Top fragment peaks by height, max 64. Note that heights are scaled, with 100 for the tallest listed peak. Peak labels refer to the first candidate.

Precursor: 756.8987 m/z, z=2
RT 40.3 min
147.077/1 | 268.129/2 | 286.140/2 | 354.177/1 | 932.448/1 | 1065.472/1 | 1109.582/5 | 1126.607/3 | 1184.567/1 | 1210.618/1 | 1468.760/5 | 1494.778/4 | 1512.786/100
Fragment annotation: y10 1126.607, b3 286.140, y10-17 1109.582, y11-17 1210.618, b3-18 268.129, prec 1512.786
Candidate: (+42.01)-ATATPVQQQRAGSR, probability 0.60
Precursor neutral mass: 1511.783 Da

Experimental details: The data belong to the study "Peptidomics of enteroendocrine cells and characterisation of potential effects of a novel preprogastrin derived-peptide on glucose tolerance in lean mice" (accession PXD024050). Species of origin: Mus musculus. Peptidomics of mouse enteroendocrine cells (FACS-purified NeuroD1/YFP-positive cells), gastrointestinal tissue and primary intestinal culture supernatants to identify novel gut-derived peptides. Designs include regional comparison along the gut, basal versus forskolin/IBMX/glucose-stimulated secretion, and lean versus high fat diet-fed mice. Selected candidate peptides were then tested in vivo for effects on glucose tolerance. Protease digestion: not performed. Data acquired on Q Exactive.